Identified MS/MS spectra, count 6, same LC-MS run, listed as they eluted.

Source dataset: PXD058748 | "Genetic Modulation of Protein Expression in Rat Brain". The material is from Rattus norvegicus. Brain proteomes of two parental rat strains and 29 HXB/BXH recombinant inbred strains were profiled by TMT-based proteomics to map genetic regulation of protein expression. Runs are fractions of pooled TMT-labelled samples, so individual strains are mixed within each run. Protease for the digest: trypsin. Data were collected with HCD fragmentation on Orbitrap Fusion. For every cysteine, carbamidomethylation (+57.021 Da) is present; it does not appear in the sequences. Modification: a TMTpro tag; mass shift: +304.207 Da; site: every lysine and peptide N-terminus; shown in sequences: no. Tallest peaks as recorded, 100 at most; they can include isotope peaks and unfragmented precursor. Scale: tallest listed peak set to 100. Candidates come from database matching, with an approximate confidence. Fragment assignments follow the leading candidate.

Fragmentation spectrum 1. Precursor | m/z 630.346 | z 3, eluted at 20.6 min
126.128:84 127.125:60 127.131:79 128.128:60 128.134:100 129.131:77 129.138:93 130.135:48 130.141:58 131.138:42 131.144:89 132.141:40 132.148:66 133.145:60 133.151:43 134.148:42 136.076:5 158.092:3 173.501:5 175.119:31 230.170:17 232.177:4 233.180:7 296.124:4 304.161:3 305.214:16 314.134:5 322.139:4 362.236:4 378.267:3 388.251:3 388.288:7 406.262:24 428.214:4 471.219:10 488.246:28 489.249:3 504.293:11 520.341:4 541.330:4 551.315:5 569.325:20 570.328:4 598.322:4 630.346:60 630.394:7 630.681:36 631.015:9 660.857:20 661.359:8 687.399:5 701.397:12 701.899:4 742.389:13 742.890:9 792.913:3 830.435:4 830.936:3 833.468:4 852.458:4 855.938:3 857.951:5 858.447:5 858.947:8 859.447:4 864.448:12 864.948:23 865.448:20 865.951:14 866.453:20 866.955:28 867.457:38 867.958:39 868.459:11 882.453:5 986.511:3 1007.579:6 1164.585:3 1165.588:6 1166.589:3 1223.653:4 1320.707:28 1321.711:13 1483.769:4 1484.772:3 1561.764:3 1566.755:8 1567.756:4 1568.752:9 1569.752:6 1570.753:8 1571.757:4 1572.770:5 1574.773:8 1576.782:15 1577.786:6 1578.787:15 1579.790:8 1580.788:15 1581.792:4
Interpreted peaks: 175.12 = y1 +R, 304.16 = y2 +E, 488.25 = y4 +PS, 1007.58 = y6 +SK, 504.29 = y6 2+, 1223.65 = y8 +SE, 1320.71 = y9 +P, 660.86 = y9 2+, 1483.77 = y10 +Y, 742.39 = y10 2+, 406.26 = b1 +T, 569.33 = b2 +Y, 882.45 = b5 +PSE, 701.40 = b7 2+ +SK, 158.09 = y1-NH3, 471.22 = y4-NH3, 551.32 = b2-H2O, 864.45 = b5-H2O, 378.27 = a1, 541.33 = a2, 630.35 = prec 3+, 296.12 = internal PSE-H2O, 314.13 = internal PSE, 520.34 = internal SK, 833.47 = internal PSESK, 136.08 = immonium Y, 305.21 = cleaved tag, 126.13 = reporter ion, 127.13 = reporter ion, 127.13 = reporter ion, 128.13 = reporter ion, 128.13 = reporter ion, 129.13 = reporter ion, 129.14 = reporter ion, 130.14 = reporter ion, 130.14 = reporter ion, 131.14 = reporter ion, 131.14 = reporter ion, 132.14 = reporter ion, 132.15 = reporter ion, 133.15 = reporter ion, 133.15 = reporter ion, 134.15 = reporter ion, 489.25 = y4 isotope, 570.33 = b2 isotope, 630.68 = prec 3+ isotope, 631.02 = prec 3+ 2nd isotope, 661.36 = y9 2+ isotope, 701.90 = b7 2+ isotope, 742.89 = y10 2+ isotope, 1321.71 = y9 isotope, 1484.77 = y10 isotope
Best match: TYPSESKPSER
Estimated confidence: 0.99
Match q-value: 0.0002

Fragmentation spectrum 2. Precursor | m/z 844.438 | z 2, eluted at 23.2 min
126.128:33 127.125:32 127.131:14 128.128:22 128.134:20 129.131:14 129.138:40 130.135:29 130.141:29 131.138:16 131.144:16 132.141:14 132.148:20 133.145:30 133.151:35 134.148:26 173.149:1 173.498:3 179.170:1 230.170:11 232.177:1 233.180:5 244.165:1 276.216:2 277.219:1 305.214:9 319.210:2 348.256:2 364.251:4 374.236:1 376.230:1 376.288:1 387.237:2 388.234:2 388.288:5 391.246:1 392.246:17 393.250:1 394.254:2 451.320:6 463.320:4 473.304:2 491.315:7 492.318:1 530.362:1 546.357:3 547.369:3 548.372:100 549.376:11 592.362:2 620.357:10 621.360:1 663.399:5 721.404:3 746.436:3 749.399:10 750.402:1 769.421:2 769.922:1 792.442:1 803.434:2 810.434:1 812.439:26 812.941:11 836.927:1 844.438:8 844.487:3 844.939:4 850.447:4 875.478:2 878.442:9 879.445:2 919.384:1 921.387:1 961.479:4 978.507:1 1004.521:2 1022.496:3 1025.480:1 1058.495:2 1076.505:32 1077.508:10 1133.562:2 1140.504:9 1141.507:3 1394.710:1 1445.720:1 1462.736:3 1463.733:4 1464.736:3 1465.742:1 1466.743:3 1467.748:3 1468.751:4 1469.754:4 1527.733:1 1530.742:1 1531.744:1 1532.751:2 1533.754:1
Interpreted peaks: 451.32 = y1 +K, 548.37 = y2 +P, 663.40 = y3 +D, 810.43 = y4 +M(+15.99), 392.25 = b1 +S, 491.32 = b2 +V, 620.36 = b3 +E, 749.40 = b4 +E, 878.44 = b5 +E, 1025.48 = b6 +M(+15.99), 1140.50 = b7 +D, 530.36 = y2-H2O, 746.44 = y4-CH4SO, 875.48 = y5-CH4SO, 1004.52 = y6-CH4SO, 1133.56 = y7-CH4SO, 473.30 = b2-H2O, 961.48 = b6-CH4SO, 1076.51 = b7-CH4SO, 364.25 = a1, 463.32 = a2, 592.36 = a3, 721.40 = a4, 850.45 = a5, 812.44 = prec-CH4SO 2+, 844.44 = prec 2+, 305.21 = cleaved tag, 126.13 = reporter ion, 127.13 = reporter ion, 127.13 = reporter ion, 128.13 = reporter ion, 128.13 = reporter ion, 129.13 = reporter ion, 129.14 = reporter ion, 130.14 = reporter ion, 130.14 = reporter ion, 131.14 = reporter ion, 131.14 = reporter ion, 132.14 = reporter ion, 132.15 = reporter ion, 133.15 = reporter ion, 133.15 = reporter ion, 134.15 = reporter ion, 393.25 = b1 isotope, 492.32 = b2 isotope, 549.38 = y2 isotope, 621.36 = b3 isotope, 750.40 = b4 isotope, 812.94 = prec-CH4SO 2+ isotope, 844.94 = prec 2+ isotope, 879.45 = b5 isotope, 1077.51 = b7-CH4SO isotope, 1141.51 = b7 isotope
Best match: SVEEEM(+15.99)DPK
Estimated confidence: 0.99
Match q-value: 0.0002

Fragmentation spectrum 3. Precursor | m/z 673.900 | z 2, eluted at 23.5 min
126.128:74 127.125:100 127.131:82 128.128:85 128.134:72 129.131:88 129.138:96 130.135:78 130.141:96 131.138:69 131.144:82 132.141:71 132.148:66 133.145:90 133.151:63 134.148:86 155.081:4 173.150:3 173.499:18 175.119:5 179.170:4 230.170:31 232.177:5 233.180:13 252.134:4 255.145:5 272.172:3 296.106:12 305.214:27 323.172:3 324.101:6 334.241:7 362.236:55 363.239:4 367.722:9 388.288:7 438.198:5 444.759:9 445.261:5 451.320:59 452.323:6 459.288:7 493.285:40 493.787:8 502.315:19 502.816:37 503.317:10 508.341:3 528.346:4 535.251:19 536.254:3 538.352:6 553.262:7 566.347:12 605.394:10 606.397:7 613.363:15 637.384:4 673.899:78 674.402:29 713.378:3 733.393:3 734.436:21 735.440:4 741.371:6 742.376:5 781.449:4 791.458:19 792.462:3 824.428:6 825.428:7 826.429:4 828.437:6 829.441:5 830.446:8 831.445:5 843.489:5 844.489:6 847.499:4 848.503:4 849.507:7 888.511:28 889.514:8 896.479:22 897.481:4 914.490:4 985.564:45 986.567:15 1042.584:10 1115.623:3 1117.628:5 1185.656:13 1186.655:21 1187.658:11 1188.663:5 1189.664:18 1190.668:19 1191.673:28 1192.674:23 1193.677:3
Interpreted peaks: 451.32 = y1 +K, 566.35 = y2 +D, 637.38 = y3 +A, 734.44 = y4 +P, 367.72 = y4 2+, 791.46 = y5 +G, 888.51 = y6 +P, 444.76 = y6 2+, 985.56 = y7 +P, 493.29 = y7 2+, 362.24 = b1 +G, 459.29 = b2 +P, 613.36 = b4 +PG, 781.45 = b6 +PA, 896.48 = b7 +D, 334.24 = a1, 528.35 = a3, 673.90 = prec 2+, 155.08 = internal PG, 252.13 = internal PPG, 323.17 = internal PGPA, 438.20 = internal PGPAD, 535.25 = internal PPGPAD, 305.21 = cleaved tag, 126.13 = reporter ion, 127.13 = reporter ion, 127.13 = reporter ion, 128.13 = reporter ion, 128.13 = reporter ion, 129.13 = reporter ion, 129.14 = reporter ion, 130.14 = reporter ion, 130.14 = reporter ion, 131.14 = reporter ion, 131.14 = reporter ion, 132.14 = reporter ion, 132.15 = reporter ion, 133.15 = reporter ion, 133.15 = reporter ion, 134.15 = reporter ion, 363.24 = b1 isotope, 445.26 = y6 2+ isotope, 452.32 = y1 isotope, 493.79 = y7 2+ isotope, 536.25 = internal PPGPAD isotope, 674.40 = prec 2+ isotope, 735.44 = y4 isotope, 792.46 = y5 isotope, 889.51 = y6 isotope, 897.48 = b7 isotope, 986.57 = y7 isotope
Best match: GPPGPADK
Estimated confidence: 0.99
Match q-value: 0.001

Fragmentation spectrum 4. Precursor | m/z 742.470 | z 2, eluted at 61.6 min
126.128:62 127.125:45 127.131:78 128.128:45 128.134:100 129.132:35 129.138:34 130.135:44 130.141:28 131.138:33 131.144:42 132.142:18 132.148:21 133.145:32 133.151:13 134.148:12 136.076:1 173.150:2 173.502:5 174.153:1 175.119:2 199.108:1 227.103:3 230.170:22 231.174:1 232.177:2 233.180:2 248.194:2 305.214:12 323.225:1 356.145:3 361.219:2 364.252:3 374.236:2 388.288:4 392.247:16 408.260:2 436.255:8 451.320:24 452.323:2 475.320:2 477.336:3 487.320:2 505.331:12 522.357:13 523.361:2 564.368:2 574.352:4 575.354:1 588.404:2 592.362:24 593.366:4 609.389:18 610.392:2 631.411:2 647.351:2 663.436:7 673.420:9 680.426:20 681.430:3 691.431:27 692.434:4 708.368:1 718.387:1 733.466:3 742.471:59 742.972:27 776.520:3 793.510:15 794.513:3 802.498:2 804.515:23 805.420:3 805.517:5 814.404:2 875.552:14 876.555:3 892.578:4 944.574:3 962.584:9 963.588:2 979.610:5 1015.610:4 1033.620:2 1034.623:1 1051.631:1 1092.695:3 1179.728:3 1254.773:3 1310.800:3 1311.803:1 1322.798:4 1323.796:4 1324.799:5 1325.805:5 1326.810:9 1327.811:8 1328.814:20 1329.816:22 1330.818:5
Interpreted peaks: 451.32 = y1 +K, 522.36 = y2 +A, 609.39 = y3 +S, 680.43 = y4 +A, 793.51 = y5 +I, 892.58 = y6 +V, 979.61 = y7 +S, 1092.70 = y8 +L, 392.25 = b1 +S, 505.33 = b2 +L, 592.36 = b3 +S, 691.43 = b4 +V, 804.52 = b5 +I, 875.55 = b6 +A, 962.58 = b7 +S, 1033.62 = b8 +A, 487.32 = b2-H2O, 574.35 = b3-H2O, 673.42 = b4-H2O, 944.57 = b7-H2O, 1015.61 = b8-H2O, 364.25 = a1, 477.34 = a2, 564.37 = a3, 663.44 = a4, 776.52 = a5, 733.47 = prec-H2O 2+, 742.47 = prec 2+, 305.21 = cleaved tag, 126.13 = reporter ion, 127.13 = reporter ion, 127.13 = reporter ion, 128.13 = reporter ion, 128.13 = reporter ion, 129.13 = reporter ion, 129.14 = reporter ion, 130.14 = reporter ion, 130.14 = reporter ion, 131.14 = reporter ion, 131.14 = reporter ion, 132.14 = reporter ion, 132.15 = reporter ion, 133.15 = reporter ion, 133.15 = reporter ion, 134.15 = reporter ion, 452.32 = y1 isotope, 523.36 = y2 isotope, 575.35 = b3-H2O isotope, 593.37 = b3 isotope, 610.39 = y3 isotope, 681.43 = y4 isotope, 692.43 = b4 isotope, 742.97 = prec 2+ isotope, 794.51 = y5 isotope, 805.52 = b5 isotope, 876.56 = b6 isotope, 963.59 = b7 isotope, 1034.62 = b8 isotope
Best match: SLSVIASAK
Estimated confidence: 0.99
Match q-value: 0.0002

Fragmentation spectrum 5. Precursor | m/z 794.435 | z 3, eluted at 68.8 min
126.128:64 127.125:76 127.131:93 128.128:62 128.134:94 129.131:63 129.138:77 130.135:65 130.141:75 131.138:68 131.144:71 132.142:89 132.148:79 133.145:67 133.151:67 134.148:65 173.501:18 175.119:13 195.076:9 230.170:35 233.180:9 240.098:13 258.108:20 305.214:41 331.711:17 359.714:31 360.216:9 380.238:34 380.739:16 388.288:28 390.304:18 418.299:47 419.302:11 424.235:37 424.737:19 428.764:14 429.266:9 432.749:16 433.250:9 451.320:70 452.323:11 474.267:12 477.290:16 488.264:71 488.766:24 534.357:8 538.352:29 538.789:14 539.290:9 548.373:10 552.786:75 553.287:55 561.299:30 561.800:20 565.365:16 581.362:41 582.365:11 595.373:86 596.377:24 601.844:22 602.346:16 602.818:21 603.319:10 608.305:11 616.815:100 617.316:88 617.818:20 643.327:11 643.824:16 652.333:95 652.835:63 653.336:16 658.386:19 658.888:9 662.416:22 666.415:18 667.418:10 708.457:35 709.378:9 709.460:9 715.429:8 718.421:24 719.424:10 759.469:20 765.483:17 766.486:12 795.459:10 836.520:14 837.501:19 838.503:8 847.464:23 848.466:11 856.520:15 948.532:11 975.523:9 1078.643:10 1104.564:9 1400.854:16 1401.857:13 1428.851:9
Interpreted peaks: 451.32 = y1 +K, 538.35 = y2 +S, 595.37 = y3 +G, 708.46 = y4 +L, 837.50 = y5 +E, 1078.64 = y7 +LQ, 418.30 = b1 +I, 581.36 = b2 +Y, 718.42 = b3 +H, 359.71 = b3 2+, 847.46 = b4 +E, 424.24 = b4 2+, 975.52 = b5 +Q, 488.26 = b5 2+, 1104.56 = b6 +E, 552.79 = b6 2+, 616.82 = b7 2+ +Q, 652.33 = b8 2+ +A, 948.53 = y6-NH3, 608.31 = b7-NH3 2+, 643.33 = b8-H2O 2+, 643.82 = b8-NH3 2+, 390.30 = a1, 240.10 = internal EQ-H2O, 258.11 = internal EQ, 305.21 = cleaved tag, 126.13 = reporter ion, 127.13 = reporter ion, 127.13 = reporter ion, 128.13 = reporter ion, 128.13 = reporter ion, 129.13 = reporter ion, 129.14 = reporter ion, 130.14 = reporter ion, 130.14 = reporter ion, 131.14 = reporter ion, 131.14 = reporter ion, 132.14 = reporter ion, 132.15 = reporter ion, 133.15 = reporter ion, 133.15 = reporter ion, 134.15 = reporter ion, 360.22 = b3 2+ isotope, 419.30 = b1 isotope, 424.74 = b4 2+ isotope, 452.32 = y1 isotope, 488.77 = b5 2+ isotope, 553.29 = b6 2+ isotope, 582.37 = b2 isotope, 596.38 = y3 isotope, 617.32 = b7 2+ isotope, 617.82 = b7 2+ 2nd isotope, 652.84 = b8 2+ isotope, 653.34 = b8 2+ 2nd isotope, 709.46 = y4 isotope, 719.42 = b3 isotope, 838.50 = y5 isotope, 848.47 = b4 isotope
Best match: IYHEQEQALQELGSK
Estimated confidence: 0.99
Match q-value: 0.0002

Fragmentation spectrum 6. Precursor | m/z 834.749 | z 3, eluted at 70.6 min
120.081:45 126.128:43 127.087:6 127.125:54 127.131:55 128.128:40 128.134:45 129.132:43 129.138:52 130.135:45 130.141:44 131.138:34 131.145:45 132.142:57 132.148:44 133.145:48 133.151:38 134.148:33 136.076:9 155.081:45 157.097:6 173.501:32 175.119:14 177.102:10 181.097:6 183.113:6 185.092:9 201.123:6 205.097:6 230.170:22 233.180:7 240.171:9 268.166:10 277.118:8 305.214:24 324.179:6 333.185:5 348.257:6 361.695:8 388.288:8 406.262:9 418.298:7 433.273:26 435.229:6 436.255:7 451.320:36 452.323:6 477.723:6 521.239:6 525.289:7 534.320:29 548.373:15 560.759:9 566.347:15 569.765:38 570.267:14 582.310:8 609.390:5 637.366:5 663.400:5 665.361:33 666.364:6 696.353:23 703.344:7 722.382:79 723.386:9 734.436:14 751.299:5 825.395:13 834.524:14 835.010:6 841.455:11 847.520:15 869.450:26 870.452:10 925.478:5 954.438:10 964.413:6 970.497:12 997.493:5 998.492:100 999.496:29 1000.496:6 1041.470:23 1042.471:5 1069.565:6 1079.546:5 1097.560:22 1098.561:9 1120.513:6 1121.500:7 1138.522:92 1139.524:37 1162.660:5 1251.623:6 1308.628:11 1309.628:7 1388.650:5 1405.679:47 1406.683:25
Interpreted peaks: 175.12 = y1 +R, 525.29 = y4 +HNV, 582.31 = y5 +G, 696.35 = y6 +N, 825.40 = y7 +E, 954.44 = y8 +E, 477.72 = y8 2+, 1041.47 = y9 +S, 521.24 = y9 2+, 1138.52 = y10 +P, 569.77 = y10 2+, 1308.63 = y12 +GL, 1405.68 = y13 +P, 703.34 = y13 2+, 433.27 = b1 +Q, 534.32 = b2 +T, 665.36 = b3 +M, 722.38 = b4 +G, 869.45 = b5 +F, 998.49 = b6 +E, 1097.56 = b7 +V, 1120.51 = y10-H2O, 1121.50 = y10-NH3, 560.76 = y10-H2O 2+, 1388.65 = y13-NH3, 1079.55 = b7-H2O, 637.37 = a3, 841.46 = a5, 970.50 = a6, 1069.57 = a7, 1251.62 = prec 2+, 127.09 = internal PG-CO, 155.08 = internal PG, 157.10 = internal PS-CO, 177.10 = internal GF-CO, 185.09 = internal PS, 205.10 = internal GF, 268.17 = internal PGL, 277.12 = internal FE, 120.08 = immonium F, 305.21 = cleaved tag, 126.13 = reporter ion, 127.13 = reporter ion, 127.13 = reporter ion, 128.13 = reporter ion, 128.13 = reporter ion, 129.13 = reporter ion, 129.14 = reporter ion, 130.14 = reporter ion, 130.14 = reporter ion, 131.14 = reporter ion, 131.15 = reporter ion, 132.14 = reporter ion, 132.15 = reporter ion, 133.15 = reporter ion, 133.15 = reporter ion, 134.15 = reporter ion, 570.27 = y10 2+ isotope, 666.36 = b3 isotope, 723.39 = b4 isotope, 870.45 = b5 isotope, 999.50 = b6 isotope, 1000.50 = b6 2nd isotope, 1042.47 = y9 isotope, 1098.56 = b7 isotope, 1139.52 = y10 isotope, 1309.63 = y12 isotope, 1406.68 = y13 isotope
Best match: QTMGFEVPGLPSEENGHNVR
Estimated confidence: 0.99
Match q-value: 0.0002